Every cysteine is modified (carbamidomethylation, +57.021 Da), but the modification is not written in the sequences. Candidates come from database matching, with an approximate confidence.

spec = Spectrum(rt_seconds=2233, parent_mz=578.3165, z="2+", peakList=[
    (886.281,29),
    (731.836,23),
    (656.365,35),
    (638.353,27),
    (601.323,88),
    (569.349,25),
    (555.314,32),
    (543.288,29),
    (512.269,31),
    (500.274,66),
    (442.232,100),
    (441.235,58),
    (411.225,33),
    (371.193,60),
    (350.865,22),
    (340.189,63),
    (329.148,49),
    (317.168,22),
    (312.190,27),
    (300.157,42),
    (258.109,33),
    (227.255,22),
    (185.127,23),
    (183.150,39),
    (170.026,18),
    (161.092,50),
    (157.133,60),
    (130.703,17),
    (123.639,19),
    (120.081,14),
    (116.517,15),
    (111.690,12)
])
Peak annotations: 161.092 y(2), 500.274 y(5), 601.323 y(6), 185.127 b(2), 300.157 b(3), 371.193 b(4), 442.232 b(5), 555.314 b(6), 656.365 b(7), 638.353 b(7)-H2O, 157.133 a(2), 258.109 int(DAA), 340.189 int(PLE), 411.225 int(PLEA), 441.235 int(TPLE)
Rank 1: AIDAAITPLEAA (firm, 99%)
PTMs: none
Intensity explained: 65%
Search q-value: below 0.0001
From protein: Hydroxyacylglutathione hydrolase (gloB3, A0A0D8FSA8)
Protein positions: 226-237
Species: Ferrimicrobium acidiphilum
Termini: one end was not made by the enzyme

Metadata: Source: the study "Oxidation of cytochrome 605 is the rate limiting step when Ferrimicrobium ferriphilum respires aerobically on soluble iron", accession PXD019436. The biological material was derived from Ferrimicrobium acidiphilum DSM 19497. Sample conditions: strain: DSM 19497; material: cells. enzyme=trypsin. The instrument in this experiment was Orbitrap Fusion; ions were fragmented by HCD.